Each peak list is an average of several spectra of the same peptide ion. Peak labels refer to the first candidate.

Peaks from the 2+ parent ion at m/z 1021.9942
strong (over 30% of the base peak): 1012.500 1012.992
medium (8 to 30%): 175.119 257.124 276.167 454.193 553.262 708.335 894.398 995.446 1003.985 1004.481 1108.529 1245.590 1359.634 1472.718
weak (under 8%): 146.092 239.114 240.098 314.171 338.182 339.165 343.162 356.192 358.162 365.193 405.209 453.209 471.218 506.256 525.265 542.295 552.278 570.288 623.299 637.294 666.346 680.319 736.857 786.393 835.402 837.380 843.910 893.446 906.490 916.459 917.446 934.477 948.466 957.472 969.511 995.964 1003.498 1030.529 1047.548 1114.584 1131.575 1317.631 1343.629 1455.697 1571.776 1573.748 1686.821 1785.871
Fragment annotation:
y1: 175.119
b2-H2O: 239.114
b2-NH3: 240.098
b2: 257.124
y2: 276.167
int VDV: 314.171
b3-H2O: 338.182
b3-NH3: 339.165
int QVD: 343.162
b3: 356.192
y3: 405.209
b4-H2O: 453.209
b4-NH3: 454.193
b4: 471.218
y4: 506.256
a5: 542.295
b5-H2O: 552.278
b5-NH3: 553.262
b5: 570.288
y11^2: 623.299
y5: 637.294
b6-NH3: 666.346
y6: 708.335
y15-H2O^2: 835.402
y7: 837.380
y8: 894.398
b8-H2O: 917.446
y9: 995.446
prec-H2O^2: 1012.992
b9-H2O: 1030.529
y10: 1108.529
b10-H2O: 1131.575
y11: 1245.590
y13-H2O: 1455.697
Possible identities:
#1 QQVDVIN(deam)HLTGEAMTETR	high, 95%
Modified residues: deamidation on N7
Elemental formula: C84H139N25O32S
Explained intensity: 62%
Order not fixed by the main ion series: I6-N7

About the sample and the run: Sample origin: Escherichia coli. The fragments were produced by HCD.